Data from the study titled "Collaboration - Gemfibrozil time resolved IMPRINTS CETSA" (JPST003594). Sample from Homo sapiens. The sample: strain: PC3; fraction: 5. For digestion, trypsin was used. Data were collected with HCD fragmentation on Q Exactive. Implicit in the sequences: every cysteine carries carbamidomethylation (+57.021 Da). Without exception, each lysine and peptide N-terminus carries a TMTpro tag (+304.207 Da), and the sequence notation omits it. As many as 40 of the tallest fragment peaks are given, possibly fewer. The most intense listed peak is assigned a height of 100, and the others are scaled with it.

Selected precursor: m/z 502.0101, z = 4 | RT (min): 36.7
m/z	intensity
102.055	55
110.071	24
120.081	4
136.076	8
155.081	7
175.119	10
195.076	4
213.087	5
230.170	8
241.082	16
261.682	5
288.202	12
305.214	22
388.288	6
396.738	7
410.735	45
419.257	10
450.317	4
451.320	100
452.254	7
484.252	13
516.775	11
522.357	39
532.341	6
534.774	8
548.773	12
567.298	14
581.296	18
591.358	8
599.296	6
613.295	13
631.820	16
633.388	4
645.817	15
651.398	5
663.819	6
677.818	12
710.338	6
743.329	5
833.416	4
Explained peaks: y1 +K 451.320; y2 +A 522.357; y2++ 261.682; y3 +E 651.398; b4++ 410.735; b5++ +M(+15.99) 484.252; b6++ +E 548.773; b7++ +E 613.295; b8++ +E 677.818; y3-H2O 633.388; b2-NH3 591.358; int PD 213.087; immonium E 102.055; immonium F 120.081; cleaved tag 305.214
Best match: FRPDM(+15.99)EEEEAK
Chance of being right: 99%
Chemical formula: C74[13C]14H139N17[15N]4O29S | Source protein: Proteasome subunit beta type-7 (PSMB7, Q99436) | Protein's organism: Homo sapiens | Observed mass: 2004.011 Da | Stretches of unproven order: F1-D4